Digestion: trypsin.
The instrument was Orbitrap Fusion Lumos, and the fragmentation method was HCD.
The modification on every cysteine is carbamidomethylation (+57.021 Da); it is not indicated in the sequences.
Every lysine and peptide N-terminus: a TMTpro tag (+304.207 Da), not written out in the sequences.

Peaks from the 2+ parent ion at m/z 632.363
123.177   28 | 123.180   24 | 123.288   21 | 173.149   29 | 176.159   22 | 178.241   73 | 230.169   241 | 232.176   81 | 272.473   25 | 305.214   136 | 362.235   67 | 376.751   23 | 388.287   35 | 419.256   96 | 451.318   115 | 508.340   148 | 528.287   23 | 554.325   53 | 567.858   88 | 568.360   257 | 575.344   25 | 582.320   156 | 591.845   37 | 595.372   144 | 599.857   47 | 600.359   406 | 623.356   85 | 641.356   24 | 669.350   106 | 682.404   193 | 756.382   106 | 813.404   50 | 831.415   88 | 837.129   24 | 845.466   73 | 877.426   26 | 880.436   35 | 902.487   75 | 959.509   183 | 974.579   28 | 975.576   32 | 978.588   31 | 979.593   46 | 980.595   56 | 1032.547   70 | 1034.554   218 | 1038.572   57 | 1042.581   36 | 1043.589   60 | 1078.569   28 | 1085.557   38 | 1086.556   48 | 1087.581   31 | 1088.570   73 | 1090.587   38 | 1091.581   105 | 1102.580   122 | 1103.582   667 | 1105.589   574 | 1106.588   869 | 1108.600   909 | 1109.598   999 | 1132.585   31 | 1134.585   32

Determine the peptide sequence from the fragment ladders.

The uncharged mass of the precursor at m/z 632.363 (2+) is 1262.711 Da.

y ladder from the C-terminus, baseline water + proton = 19.018:
y1 451.318: +432.300 = K(+304.21)
y2 508.340: +57.022 = G
y3 595.372: +87.032 = S
y4 682.404: +87.032 = S
y5 845.466: +163.062 = Y
y6 902.487: +57.021 = G
Difference between MH+ and the last y ion: 361.23 = G with the terminal +304.21

b ions in order from the N-terminus, measured from a proton (1.007):
b1 362.235: +361.228 = G with the terminal +304.21
b2 419.256: +57.021 = G
b3 582.320: +163.064 = Y
b4 669.350: +87.030 = S
b5 756.382: +87.032 = S
b6 813.404: +57.022 = G
Delta mass, final b ion to full peptide (MH+ minus water): 432.30 = K(+304.21)

The matching peptide is GGYSSGK; 1262.712 Da is its calculated mass.

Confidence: 99%
Interpreted peaks: 305.214 [tag ion]; 362.235 [b1]; 419.256 [b2]; 451.318 [y1]; 508.340 [y2]; 554.325 [a3]; 582.320 [b3]; 595.372 [y3]; 623.356 [precursor-H2O++]; 641.356 [a4]; 669.350 [b4]; 682.404 [y4]; 756.382 [b5]; 813.404 [b6]; 845.466 [y5]; 902.487 [y6]